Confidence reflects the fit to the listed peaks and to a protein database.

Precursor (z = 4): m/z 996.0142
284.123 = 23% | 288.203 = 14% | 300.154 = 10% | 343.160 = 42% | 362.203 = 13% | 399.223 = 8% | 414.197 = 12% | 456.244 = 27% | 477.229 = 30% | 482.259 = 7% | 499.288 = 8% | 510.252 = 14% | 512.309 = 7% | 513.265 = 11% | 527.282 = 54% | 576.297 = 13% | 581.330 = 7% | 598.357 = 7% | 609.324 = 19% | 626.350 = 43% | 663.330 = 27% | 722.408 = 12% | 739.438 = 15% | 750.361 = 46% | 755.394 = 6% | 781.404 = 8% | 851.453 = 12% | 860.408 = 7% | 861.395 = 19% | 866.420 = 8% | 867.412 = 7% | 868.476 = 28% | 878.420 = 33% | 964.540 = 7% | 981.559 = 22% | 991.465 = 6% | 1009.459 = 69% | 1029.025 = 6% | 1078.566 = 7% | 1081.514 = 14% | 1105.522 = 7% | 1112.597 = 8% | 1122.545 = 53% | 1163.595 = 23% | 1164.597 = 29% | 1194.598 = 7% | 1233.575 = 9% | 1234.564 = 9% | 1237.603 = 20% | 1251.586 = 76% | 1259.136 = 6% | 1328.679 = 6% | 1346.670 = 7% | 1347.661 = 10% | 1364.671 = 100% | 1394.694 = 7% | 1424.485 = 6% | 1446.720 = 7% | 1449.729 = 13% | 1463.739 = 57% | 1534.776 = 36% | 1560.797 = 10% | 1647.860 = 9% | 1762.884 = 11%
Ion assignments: [(362.203, "y_3 +NTK"), (477.229, "y_4 +D"), (576.297, "y_5 +V"), (663.330, "y_6 +S"), (750.361, "y_7 +S"), (878.420, "y_8 +Q"), (1009.459, "y_9 +M"), (1122.545, "y_10 +L"), (1251.586, "y_11 +E"), (1364.671, "y_12 +L"), (1463.739, "y_13 +V"), (1534.776, "y_14 +A"), (1647.860, "y_15 +L"), (1762.884, "y_16 +D"), (860.408, "y_8-H2O"), (861.395, "y_8-NH3"), (1105.522, "y_10-NH3"), (1233.575, "y_11-H2O"), (1234.564, "y_11-NH3"), (1346.670, "y_12-H2O"), (1446.720, "y_13-NH3"), (300.154, "internal DLA"), (343.160, "internal NLD"), (399.223, "internal DLAV"), (456.244, "internal NLDL")]
Putative peptide: [Acetyl]-YFYSLFSETINTELLKNLDLAVLELMQSSVDNTK
Certainty: 90%
Mods: acetylation on the N-terminus
Formula: C180H282N40O59S
Matched intensity: 58%
Cleavages seen: 14 of 33
Protein match: DNA-dependent protein kinase catalytic subunit (PRKDC, P78527)
Measured neutral mass: 3980.028 Da

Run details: The origin of the sample is Homo sapiens. The sample: material: lung tissue; clinical group: lung adenocarcinoma tumor; method: nanoLC-MS/MS, Q Exactive Plus, data-dependent, label-free. Ions fragmented via HCD.